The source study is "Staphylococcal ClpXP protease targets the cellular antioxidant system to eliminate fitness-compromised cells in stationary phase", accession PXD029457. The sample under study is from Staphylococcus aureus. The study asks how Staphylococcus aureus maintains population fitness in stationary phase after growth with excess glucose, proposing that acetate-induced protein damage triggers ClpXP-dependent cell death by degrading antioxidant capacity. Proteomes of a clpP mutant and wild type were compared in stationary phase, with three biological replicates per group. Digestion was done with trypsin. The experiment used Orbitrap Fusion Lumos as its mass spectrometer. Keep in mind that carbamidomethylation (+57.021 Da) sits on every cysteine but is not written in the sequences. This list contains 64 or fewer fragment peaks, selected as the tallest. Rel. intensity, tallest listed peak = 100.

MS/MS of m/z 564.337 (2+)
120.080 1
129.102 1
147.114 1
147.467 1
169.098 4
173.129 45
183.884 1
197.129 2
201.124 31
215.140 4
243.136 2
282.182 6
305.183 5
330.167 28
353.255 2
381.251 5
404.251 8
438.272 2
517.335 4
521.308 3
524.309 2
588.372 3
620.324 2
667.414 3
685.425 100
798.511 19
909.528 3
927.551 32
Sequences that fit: {"SLEIPAIVGTK": "almost certain, 99%"}
Modifications: none
Molecular formula: C51H90N12O16
Calculated monoisotopic mass: 1126.6598 Da
Matched intensity: 94%
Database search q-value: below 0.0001
Measured neutral mass: 1126.659 Da
Matched peaks:
  685.425 y7
  173.129 a2
  927.551 y9
  201.124 b2
  330.167 b3
  798.511 y8
  404.251 y4
  282.182 int. IPA
  305.183 y3
  381.251 int. PAIV
  517.335 y5
  215.140 int. LE-CO
  169.098 int. PA
  667.414 y7-H2O
  588.372 y6
  243.136 int. LE
  438.272 int. PAIVG
  147.114 y1
  129.102 y1-H2O